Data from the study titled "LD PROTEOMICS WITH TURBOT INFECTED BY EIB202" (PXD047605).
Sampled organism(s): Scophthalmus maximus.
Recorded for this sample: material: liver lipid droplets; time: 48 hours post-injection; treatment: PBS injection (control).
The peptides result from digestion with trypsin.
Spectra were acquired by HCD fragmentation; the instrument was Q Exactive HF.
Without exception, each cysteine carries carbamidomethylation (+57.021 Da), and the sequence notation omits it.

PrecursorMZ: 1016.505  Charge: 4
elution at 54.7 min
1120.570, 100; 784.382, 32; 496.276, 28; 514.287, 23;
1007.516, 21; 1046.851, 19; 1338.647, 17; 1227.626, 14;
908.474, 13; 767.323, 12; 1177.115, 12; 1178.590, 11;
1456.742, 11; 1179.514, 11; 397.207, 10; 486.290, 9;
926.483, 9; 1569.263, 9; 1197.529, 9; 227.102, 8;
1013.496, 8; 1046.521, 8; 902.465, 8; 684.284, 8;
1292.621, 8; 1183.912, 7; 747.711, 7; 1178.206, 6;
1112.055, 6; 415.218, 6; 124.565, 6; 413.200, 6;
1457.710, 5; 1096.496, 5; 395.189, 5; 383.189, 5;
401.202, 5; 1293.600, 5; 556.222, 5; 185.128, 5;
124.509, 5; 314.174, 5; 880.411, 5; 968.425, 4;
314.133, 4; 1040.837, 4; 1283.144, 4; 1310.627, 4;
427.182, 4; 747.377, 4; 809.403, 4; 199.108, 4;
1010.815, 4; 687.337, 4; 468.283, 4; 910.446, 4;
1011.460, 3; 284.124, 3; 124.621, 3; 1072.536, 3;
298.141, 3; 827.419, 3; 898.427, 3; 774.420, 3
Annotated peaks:
mz,ion
687.337,y6+
784.382,y7+
1013.496,y9+
1338.647,y12+
1007.516,y18++
1120.570,y20++
747.377,y20+++
1177.115,y21++
1227.626,y22++
1569.263,y28++
1046.521,y28+++
1183.912,y32+++
185.128,b2+
314.174,b3+
415.218,b4+
514.287,b5+
827.419,b8+
926.483,b9+
1112.055,y20-NH3++
1283.144,y23-NH3++
397.207,b4-H2O+
496.276,b5-H2O+
809.403,b8-H2O+
908.474,b9-H2O+
486.290,a5+
199.108,internal PE-CO
227.102,internal PE
298.141,internal PEA
314.133,internal PES
401.202,internal AETV
413.200,internal VPES
427.182,internal PEAE
556.222,internal PEAEE
684.284,internal PEAEEQ
747.711,y20+++ 13C
1046.851,y28+++ 13C
Matches:
  LAETVPESVPEAEEQTLPEPVTLHQPLDTQPPGQEEK (confidence 90%)
Modifications: none | Chemical formula: C177H280N44O65 | Monoisotopic mass: 4061.9957 Da | Explained intensity: 73% | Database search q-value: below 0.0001 | Protein: 2',3'-cyclic-nucleotide 3'-phosphodiesterase (cnp, A0A8D3A4N8) | Organism: Scophthalmus maximus